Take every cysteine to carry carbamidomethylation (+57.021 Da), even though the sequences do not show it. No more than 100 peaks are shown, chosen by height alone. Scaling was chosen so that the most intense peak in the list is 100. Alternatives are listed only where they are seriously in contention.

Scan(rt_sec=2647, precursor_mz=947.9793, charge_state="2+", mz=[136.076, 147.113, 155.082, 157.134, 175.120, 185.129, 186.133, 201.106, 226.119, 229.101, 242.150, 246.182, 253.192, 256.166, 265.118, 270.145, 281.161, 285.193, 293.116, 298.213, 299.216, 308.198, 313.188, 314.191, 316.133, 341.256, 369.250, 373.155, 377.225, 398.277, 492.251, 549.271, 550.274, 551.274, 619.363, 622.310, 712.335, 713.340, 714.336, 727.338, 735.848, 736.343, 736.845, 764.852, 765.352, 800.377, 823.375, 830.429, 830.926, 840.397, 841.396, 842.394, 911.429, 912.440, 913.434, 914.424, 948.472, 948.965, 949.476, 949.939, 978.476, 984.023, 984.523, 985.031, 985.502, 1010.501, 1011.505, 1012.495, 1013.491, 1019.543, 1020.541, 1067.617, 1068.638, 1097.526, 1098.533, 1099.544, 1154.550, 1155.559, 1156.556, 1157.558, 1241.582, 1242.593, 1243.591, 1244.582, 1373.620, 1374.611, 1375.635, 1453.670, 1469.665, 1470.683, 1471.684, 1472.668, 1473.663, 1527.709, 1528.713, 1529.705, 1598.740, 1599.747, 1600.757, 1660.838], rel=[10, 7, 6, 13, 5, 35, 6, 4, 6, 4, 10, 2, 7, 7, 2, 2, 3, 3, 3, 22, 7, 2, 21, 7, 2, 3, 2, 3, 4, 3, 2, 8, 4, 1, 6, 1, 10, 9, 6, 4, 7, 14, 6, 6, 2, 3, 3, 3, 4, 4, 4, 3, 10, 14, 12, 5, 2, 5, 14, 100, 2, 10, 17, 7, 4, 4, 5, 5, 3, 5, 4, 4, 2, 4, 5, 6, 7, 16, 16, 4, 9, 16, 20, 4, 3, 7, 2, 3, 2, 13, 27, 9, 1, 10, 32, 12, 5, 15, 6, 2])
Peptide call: IAIAGPMSGSVAQYGDMVK, probability 0.99
Theoretical neutral mass: 1893.9329 Da
Explained intensity: 35%
Bond coverage: 16 of 18
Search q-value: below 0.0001
Observed mass: 1893.944 Da
Peak assignments: 147.113 -> y1; 246.182 -> y2; 377.225 -> y3; 492.251 -> y4; 549.271 -> y5; 712.335 -> y6; 840.397 -> y7; 911.429 -> y8; 1010.501 -> y9; 1097.526 -> y10; 1154.550 -> y11; 1241.582 -> y12; 1469.665 -> y14; 185.129 -> b2; 298.213 -> b3; 369.250 -> b4; 984.523 -> b11; 823.375 -> y7-NH3; 157.134 -> a2; 341.256 -> a4; 226.119 -> internal AGP; 242.150 -> internal IAG; 256.166 -> internal AIA; 313.188 -> internal AIAG; 316.133 -> internal PMS; 373.155 -> internal GPMS; 136.076 -> imm. Y; 186.133 -> b2 13C; 299.216 -> b3 13C; 314.191 -> internal AIAG 13C; 550.274 -> y5 13C; 551.274 -> y5 13C2; 713.340 -> y6 13C; 841.396 -> y7 13C; 842.394 -> y7 13C2; 1011.505 -> y9 13C; 1098.533 -> y10 13C; 1099.544 -> y10 13C2

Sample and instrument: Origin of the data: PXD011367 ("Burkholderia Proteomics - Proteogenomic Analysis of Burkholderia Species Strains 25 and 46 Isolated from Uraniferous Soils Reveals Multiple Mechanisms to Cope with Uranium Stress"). Sample source (organism): Burkholderia sp. H5.7(2011). Experimental condition: strain: SRS-46; genome: SAMN08567954; material: cells; treatment: untreated (no uranium); dose: 0 µM uranium; time: 1 day; medium: 4 M medium with 0.04% yeast extract. Enzyme: trypsin. Acquisition instrument: Q Exactive.